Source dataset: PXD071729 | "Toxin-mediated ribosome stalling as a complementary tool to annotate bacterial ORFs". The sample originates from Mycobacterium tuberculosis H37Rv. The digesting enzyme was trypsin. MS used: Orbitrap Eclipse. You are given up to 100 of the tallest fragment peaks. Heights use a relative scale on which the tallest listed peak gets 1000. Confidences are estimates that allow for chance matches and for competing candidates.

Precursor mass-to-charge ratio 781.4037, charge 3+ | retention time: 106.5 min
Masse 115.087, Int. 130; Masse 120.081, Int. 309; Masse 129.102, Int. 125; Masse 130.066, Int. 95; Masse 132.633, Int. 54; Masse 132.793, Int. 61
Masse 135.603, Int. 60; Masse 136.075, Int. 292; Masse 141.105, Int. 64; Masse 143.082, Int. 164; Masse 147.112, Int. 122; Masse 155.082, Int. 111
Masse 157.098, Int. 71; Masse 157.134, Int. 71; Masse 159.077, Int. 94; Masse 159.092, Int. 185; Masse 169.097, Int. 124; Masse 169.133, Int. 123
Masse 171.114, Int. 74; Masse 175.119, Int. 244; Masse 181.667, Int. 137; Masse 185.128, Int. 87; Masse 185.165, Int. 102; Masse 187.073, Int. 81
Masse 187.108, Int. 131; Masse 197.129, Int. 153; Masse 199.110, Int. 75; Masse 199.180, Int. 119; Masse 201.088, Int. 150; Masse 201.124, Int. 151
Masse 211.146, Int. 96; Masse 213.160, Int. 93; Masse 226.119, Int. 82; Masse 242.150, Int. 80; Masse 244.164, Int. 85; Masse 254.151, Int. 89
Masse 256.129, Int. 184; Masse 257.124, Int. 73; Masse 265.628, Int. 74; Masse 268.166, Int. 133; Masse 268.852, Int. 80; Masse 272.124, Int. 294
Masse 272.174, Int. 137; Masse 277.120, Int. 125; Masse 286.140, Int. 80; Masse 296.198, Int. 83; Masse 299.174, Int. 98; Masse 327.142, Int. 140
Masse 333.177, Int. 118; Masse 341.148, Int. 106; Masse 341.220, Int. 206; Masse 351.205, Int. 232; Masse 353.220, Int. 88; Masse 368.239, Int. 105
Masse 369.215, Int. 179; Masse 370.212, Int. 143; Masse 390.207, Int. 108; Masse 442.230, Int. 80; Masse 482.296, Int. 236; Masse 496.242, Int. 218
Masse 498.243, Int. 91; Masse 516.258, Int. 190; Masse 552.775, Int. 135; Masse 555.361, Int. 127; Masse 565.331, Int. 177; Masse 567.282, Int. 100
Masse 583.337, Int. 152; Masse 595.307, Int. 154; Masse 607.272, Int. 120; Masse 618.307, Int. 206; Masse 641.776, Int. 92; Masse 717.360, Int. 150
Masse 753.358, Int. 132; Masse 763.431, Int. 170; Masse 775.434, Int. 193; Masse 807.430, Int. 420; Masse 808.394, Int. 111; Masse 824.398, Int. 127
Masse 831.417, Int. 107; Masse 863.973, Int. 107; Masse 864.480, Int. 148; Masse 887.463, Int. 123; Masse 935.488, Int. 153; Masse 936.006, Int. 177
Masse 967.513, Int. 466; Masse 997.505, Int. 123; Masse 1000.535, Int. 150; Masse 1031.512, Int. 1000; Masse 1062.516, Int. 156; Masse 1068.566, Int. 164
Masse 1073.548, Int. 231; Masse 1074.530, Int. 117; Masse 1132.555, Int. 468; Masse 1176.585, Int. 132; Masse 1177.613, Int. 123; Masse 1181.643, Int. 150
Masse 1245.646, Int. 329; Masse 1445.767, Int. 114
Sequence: AAEASWLPASLLTPAM(ox)LGAHYR
Assignment confidence: 0.90
Competing matches: none in contention
Elemental formula: C106H164N28O30S
Calculated monoisotopic mass: 2341.1889 Da
Mass error: +0.2 ppm
Matched intensity: 40%
Cleavages seen: 10 of 21
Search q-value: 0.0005
Protein match: NAD-specific glutamate dehydrogenase (gdh, O53203)
Location: 48-69
Organism: Mycobacterium tuberculosis
Measured neutral mass: 2341.189 Da
Stretches of unproven order: S5-W6, P8-A9, S10-L11, P14-Y21
What each peak is:
a2 115.087
imm. Y 136.075
b2 143.082
imm. W 159.092
y1 175.119
int. LGA 242.150
int. PAS 256.129
b3 272.124
int. LPAS 369.215
int. PASLL 482.296
y9^2+ 516.258
y15-CH4SO^2+ 775.434
y15^2+ 807.430
b8-H2O 808.394
y16^2+ 863.973
y16^2+ iso1 864.480
y9-CH4SO 967.513
y18^2+ 1000.535
y9 1031.512
y10-CH4SO 1068.566
y10 1132.555
y11-CH4SO 1181.643
y11 1245.646
y13 1445.767